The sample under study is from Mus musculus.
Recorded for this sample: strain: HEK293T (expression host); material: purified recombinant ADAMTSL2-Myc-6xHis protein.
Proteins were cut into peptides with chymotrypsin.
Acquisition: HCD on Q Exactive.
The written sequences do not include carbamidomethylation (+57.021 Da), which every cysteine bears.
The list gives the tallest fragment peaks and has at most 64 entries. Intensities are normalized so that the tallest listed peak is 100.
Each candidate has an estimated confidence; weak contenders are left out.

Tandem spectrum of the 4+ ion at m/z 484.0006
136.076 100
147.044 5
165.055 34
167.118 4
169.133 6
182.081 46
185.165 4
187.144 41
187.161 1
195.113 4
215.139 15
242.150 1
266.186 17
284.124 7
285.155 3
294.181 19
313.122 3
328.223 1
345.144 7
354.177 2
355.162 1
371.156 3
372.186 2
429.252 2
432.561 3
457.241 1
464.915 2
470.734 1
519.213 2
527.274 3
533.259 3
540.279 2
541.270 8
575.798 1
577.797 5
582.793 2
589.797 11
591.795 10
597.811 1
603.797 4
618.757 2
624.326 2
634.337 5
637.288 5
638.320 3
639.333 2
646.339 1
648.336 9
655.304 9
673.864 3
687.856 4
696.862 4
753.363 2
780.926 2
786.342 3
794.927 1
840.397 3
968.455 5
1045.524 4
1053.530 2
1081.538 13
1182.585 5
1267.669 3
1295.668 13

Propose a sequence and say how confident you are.
1. TLLQSPHMHHLPPVYY	secure, 99%

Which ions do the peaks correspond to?
- y1, 182.081
- y2, 345.144
- y4, 541.270
- y5, 638.320
- b2, 215.139
- b3, 328.223
- b9, 1045.524
- b10, 1182.585
- b10++, 591.795
- b11, 1295.668
- b11++, 648.336
- b11+++, 432.561
- b12++, 696.862
- b12+++, 464.915
- b14++, 794.927
- b10-H2O++, 582.793
- b11-H2O++, 639.333
- b12-H2O++, 687.856
- a2, 187.144
- a11, 1267.669
- int PP-CO, 167.118
- int PP, 195.113
- int LQ, 242.150
- int PPV, 294.181
- int PHMHHL, 753.363
- immonium Y, 136.076

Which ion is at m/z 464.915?
It is b12+++ at m/z 464.915: the first 12 residues (TLLQSPHMHHLP), charge 3+.

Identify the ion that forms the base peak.
m/z 136.076 is assigned as immonium Y, that is, the immonium ion of tyrosine.